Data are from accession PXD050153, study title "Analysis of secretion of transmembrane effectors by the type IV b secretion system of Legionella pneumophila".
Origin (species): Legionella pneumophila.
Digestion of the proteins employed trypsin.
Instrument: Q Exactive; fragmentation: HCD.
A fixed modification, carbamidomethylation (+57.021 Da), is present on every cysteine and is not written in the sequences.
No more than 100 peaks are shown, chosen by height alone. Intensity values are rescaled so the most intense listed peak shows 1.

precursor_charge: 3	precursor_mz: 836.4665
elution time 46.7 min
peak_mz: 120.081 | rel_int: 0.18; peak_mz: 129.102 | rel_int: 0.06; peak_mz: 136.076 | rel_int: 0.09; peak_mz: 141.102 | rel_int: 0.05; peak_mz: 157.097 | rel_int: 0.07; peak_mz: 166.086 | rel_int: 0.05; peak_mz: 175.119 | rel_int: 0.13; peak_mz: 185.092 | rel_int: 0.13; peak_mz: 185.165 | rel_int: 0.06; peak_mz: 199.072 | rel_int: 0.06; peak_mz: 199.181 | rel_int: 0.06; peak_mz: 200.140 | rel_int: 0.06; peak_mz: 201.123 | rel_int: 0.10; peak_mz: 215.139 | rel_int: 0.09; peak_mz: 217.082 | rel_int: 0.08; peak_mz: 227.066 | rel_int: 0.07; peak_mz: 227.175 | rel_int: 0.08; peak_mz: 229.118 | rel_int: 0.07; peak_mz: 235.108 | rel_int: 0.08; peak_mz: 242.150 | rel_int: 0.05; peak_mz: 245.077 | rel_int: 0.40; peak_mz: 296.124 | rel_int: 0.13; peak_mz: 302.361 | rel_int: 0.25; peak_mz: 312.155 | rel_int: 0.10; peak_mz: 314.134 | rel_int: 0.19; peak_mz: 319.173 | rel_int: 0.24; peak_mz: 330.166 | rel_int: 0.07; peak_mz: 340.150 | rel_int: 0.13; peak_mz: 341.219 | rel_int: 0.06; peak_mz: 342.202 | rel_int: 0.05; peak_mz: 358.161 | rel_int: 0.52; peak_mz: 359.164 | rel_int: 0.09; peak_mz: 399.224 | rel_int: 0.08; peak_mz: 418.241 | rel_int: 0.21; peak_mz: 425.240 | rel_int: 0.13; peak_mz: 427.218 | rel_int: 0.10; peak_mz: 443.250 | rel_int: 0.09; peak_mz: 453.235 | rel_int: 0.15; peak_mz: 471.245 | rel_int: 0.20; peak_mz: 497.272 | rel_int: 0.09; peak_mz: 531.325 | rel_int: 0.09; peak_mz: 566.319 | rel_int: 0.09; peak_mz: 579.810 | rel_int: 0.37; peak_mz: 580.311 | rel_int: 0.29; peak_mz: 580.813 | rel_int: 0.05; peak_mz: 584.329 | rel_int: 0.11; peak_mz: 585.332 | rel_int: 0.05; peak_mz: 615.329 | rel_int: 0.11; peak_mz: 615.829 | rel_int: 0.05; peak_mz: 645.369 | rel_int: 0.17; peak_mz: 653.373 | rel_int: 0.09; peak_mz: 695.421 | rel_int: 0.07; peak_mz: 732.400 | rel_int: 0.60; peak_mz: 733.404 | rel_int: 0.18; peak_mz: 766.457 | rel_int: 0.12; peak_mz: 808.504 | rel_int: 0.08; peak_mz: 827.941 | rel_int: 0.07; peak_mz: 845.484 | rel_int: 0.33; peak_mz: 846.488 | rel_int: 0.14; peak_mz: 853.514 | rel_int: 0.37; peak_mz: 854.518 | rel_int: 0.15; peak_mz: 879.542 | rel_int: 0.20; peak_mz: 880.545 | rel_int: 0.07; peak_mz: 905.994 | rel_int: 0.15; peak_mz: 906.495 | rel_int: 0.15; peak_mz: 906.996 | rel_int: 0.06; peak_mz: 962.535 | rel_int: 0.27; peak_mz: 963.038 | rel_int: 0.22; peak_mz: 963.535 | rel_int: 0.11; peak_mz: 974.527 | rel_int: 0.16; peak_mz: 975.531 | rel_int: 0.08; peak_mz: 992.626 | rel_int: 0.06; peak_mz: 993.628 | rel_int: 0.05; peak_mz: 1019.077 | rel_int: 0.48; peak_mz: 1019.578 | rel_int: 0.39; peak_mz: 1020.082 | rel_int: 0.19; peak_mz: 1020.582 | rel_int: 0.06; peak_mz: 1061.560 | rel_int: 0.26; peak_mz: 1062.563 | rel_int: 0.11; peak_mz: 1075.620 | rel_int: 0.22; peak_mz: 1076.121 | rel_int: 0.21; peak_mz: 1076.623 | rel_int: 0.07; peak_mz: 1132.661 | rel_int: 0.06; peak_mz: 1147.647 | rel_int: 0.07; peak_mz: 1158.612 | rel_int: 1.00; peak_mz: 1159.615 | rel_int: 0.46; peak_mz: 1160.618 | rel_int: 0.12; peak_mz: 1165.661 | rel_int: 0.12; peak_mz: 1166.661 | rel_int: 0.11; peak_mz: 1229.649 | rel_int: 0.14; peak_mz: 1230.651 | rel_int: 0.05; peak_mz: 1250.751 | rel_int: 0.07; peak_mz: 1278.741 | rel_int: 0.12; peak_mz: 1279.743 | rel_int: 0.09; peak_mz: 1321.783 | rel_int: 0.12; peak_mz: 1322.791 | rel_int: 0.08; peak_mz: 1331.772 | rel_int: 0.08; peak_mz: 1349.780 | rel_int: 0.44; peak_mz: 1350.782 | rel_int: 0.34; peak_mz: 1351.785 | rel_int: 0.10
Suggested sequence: EDLILLRPGTGIAPSEISNIVGSR, 0.99
Molecular formula: C109H187N31O36
Error: +0.9 ppm
Share of listed intensity explained: 86%
Cleavages seen: 18 of 23
Source protein: N,N'-diacetyllegionaminic acid synthase (neuB, Q5ZXH9)
Location: 315-338
Taxon: Legionella pneumophila
Observed mass: 2506.378 Da
Fragment ions:
VG-CO internal 129.102
VG internal 157.097
y1 175.119
PS internal 185.092
LI-CO internal 199.181
IS internal 201.123
a2 217.082
b2-H2O 227.066
LI internal 227.175
DL internal 229.118
GIA internal 242.150
b2 245.077
PSE-H2O internal 296.124
PSE internal 314.134
y3 319.173
a3 330.166
b3-H2O 340.150
DLI internal 342.202
b3 358.161
b3 13C 359.164
y4 418.241
PSEI internal 427.218
a4 443.250
b4-H2O 453.235
b4 471.245
PGTGIA internal 497.272
y5 531.325
b5-H2O 566.319
y11++ 579.810
y11++ 13C 580.311
y11++ 13C2 580.813
b5 584.329
b5 13C 585.332
y12++ 615.329
y12++ 13C 615.829
y6 645.369
y7 732.400
y7 13C 733.404
y17++ 827.941
y8 845.484
y8 13C 846.488
b7 853.514
b7 13C 854.518
y18++ 905.994
y18++ 13C 906.495
y18++ 13C2 906.996
y19++ 962.535
y19++ 13C 963.038
y19++ 13C2 963.535
y9 974.527
y9 13C 975.531
y20++ 1019.077
y20++ 13C 1019.578
y20++ 13C2 1020.082
y20++ 13C3 1020.582
y10 1061.560
y10 13C 1062.563
y21++ 1075.620
y21++ 13C 1076.121
y21++ 13C2 1076.623
b11-H2O 1147.647
y11 1158.612
y11 13C 1159.615
y11 13C2 1160.618
b11 1165.661
b11 13C 1166.661
y12 1229.649
y12 13C 1230.651
a12 1250.751
b12 1278.741
b12 13C 1279.743
a13 1321.783
a13 13C 1322.791
b13-H2O 1331.772
b13 1349.780
b13 13C 1350.782
b13 13C2 1351.785